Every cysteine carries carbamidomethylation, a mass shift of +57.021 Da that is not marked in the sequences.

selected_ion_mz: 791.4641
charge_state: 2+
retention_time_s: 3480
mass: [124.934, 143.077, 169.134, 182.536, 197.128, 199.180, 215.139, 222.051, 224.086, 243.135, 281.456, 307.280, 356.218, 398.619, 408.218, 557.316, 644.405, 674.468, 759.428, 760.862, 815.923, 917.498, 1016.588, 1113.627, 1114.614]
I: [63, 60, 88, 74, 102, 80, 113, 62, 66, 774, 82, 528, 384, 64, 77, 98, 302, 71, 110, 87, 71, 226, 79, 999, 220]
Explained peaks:
- y6, 644.405
- y7, 759.428
- y9, 917.498
- y10, 1016.588
- y11, 1113.627
- y11^2+, 557.316
- b2, 243.135
- b3, 356.218
- a2, 215.139
- int PV-CO, 169.134
- int PV, 197.128
Peptide matches:
  IELLPVSADSGLVLR | firm, 99%
Monoisotopic mass: 1580.9138 Da; Intensity explained: 67%; Bonds covered: 7 of 14; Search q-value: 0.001

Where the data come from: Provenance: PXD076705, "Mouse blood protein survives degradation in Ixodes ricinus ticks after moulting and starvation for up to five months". Sample origin: Ixodes ricinus. The sample: material: whole tick protein extract (pooled ticks). The digest was prepared with trypsin. Instrument = Q Exactive HF; fragmentation = HCD.